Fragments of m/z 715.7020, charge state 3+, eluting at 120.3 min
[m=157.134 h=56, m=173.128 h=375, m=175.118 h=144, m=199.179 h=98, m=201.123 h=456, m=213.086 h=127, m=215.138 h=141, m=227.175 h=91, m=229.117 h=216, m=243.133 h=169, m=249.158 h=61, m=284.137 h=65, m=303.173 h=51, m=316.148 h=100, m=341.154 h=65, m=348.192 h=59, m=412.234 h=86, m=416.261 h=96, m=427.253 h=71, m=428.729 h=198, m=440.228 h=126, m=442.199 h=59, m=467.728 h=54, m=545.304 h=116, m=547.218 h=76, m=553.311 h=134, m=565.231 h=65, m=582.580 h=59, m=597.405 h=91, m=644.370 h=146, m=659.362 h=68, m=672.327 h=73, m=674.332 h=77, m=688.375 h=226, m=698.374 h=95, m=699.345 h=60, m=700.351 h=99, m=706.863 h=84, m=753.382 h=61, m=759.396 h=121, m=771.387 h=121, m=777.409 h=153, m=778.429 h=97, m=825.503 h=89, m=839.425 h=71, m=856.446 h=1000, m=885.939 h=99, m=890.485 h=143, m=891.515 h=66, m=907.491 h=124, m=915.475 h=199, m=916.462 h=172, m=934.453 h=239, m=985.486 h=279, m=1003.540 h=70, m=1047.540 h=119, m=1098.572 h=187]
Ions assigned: 175.118: y1 | 199.179: int. LI-CO | 201.123: a2 | 213.086: int. PD | 215.138: int. TL | 227.175: int. LI | 229.117: b2 | 243.133: int. IE | 303.173: y2 | 348.192: int. LAY | 416.261: y3 | 428.729: y7^2+ | 545.304: y4 | 644.370: y5 | 700.351: b7 | 753.382: b8-H2O | 759.396: y6 | 771.387: b8 | 839.425: y7-NH3 | 856.446: y7 | 934.453: b9 | 985.486: y8 | 1047.540: b10 | 1098.572: y9
Proposed sequence: VEGAETLAYLIEPDVELQR (99%)
Formula: C95H153N23O33
Cleavages seen: 13 of 18
Precursor neutral mass: 2144.084 Da

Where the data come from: Taxon: Cricetulus griseus. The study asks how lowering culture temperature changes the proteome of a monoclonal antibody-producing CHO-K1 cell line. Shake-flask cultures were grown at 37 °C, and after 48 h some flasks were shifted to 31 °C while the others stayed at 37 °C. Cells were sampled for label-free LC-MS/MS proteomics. Sample details: strain: CHO-K1 (monoclonal antibody producing); material: cells; medium: SFM-II; treatment: temperature shift to 31 °C. enzyme=trypsin. The measurements used Orbitrap Eclipse as the mass spectrometer and HCD for fragmentation.